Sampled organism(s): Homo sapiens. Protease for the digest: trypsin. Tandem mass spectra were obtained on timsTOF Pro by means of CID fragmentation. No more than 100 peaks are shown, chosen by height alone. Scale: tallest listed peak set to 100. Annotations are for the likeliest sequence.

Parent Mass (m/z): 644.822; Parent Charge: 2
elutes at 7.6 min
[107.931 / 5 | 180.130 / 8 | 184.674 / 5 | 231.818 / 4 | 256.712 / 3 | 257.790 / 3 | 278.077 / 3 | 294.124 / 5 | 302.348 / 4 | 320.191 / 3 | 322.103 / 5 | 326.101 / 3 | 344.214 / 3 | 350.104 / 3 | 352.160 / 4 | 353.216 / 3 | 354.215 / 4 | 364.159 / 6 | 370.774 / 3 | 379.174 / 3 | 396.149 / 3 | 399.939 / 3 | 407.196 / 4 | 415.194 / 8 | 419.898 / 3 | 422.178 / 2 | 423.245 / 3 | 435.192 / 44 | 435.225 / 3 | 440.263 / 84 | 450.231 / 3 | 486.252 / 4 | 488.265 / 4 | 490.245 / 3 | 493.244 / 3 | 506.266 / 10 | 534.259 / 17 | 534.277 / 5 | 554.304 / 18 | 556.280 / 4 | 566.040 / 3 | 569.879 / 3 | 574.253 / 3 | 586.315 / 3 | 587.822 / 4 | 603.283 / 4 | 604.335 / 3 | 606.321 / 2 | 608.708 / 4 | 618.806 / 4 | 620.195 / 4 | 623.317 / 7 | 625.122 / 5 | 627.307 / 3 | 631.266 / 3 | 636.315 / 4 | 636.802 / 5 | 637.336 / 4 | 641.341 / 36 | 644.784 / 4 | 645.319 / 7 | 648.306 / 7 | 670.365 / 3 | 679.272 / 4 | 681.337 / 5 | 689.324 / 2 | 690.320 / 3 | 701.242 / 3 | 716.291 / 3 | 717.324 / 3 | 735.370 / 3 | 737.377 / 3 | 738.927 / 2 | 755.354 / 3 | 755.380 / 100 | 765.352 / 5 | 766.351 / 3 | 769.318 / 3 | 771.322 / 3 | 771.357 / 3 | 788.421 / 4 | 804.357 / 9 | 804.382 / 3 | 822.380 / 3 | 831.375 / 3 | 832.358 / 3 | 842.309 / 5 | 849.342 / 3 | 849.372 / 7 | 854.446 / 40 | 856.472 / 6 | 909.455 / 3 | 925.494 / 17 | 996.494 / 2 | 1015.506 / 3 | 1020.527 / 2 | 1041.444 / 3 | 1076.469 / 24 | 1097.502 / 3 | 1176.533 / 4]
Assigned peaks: 364.159 b3 | 407.196 a4 | 415.194 internal VNSN | 435.192 b4 | 440.263 y4 | 506.266 a5 | 534.259 b5 | 554.304 y5 | 623.317 y6-18 | 631.266 b6-17 | 636.315 precursor-17^2 | 641.341 y6 | 648.306 b6 | 717.324 b7-18 | 737.377 y7-18 | 755.380 y7 | 831.375 b8-18 | 832.358 b8-17 | 849.372 b8 | 854.446 y8 | 925.494 y9 | 1076.469 y10 | 1097.502 b11-17
Assignment: LVC(triox)AVNSNPPAR
Estimated probability: 90%
Modifications: trioxidation on C3
Backbone bonds with an ion: 7 of 11
Taxon: Homo sapiens
Neutral mass: 1287.629 Da
Order taken from the database: L1-V2, P9-R12